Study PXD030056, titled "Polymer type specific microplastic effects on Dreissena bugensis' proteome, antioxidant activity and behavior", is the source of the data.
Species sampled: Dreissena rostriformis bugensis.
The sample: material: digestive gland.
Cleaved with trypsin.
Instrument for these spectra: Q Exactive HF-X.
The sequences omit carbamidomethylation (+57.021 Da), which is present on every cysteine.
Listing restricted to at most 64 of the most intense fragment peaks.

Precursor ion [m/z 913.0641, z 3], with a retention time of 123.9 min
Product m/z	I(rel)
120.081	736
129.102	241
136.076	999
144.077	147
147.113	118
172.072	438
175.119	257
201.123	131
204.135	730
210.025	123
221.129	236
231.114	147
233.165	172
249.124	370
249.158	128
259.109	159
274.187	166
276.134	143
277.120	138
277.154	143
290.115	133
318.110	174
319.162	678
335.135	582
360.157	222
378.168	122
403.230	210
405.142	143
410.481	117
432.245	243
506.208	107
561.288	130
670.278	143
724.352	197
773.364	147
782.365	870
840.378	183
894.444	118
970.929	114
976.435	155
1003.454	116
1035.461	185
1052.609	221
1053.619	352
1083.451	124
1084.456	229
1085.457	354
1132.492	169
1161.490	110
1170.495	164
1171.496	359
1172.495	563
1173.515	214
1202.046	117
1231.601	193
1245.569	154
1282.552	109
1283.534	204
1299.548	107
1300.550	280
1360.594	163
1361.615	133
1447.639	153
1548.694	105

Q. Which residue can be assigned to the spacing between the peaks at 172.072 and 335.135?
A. Measured gap 163.063 versus residue mass 163.063: a match to tyrosine (Y).

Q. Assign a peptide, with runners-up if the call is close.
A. NGYSFVEFDDPRDADDAVYELN[Deamidated]GK
Estimated confidence: near certain

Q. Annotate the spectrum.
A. 120.081 is imm F, 129.102 is y1-H2O, 136.076 is imm Y, 144.077 is a2, 147.113 is y1, 172.072 is b2, 204.135 is y2, 249.124 is int(EF-CO), 259.109 is int(EF-H2O), 277.120 is int(EF), 318.110 is b3-NH3, 319.162 is y3, 335.135 is b3, 405.142 is b4-NH3, 432.245 is y4, 561.288 is y5, 670.278 is int(PRDADD), 724.352 is y6, 773.364 is y14-H2O²⁺, 782.365 is y14²⁺, 970.929 is y17²⁺, 1035.461 is y18²⁺, 1202.046 is y21²⁺